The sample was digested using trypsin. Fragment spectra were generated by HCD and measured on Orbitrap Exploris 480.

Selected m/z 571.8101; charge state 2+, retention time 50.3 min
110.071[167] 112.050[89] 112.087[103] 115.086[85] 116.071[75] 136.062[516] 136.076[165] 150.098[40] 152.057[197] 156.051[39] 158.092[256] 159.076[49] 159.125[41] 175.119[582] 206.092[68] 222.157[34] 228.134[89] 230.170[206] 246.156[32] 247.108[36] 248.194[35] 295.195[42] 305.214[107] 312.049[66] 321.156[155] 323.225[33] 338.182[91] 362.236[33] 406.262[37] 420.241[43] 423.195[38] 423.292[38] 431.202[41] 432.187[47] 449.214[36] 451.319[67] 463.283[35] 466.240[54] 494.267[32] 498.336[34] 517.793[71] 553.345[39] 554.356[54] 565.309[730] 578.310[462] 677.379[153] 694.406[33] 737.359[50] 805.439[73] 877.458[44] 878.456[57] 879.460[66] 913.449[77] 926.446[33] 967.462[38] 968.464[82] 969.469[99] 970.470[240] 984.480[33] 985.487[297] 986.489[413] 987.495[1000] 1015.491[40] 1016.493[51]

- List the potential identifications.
  1) [TMTpro]-TGDVQYR (0.99)

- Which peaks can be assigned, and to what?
  - y4+, 565.309
- y1+, 175.119
- b3+, 578.310
- y1-NH3+, 158.092
- immonium Y, 136.076
- y2-NH3+, 321.156
- b4+, 677.379
- tag ion, 305.214
- immonium R-NH3, 112.087
- y2+, 338.182
- b5+, 805.439
- y3+, 466.240
- y6+, 737.359
- b1+, 406.262
- y3-NH3+, 449.214
- b2+, 463.283

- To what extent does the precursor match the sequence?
  m/z calculated: 571.8099. Resulting error: +0.4 ppm.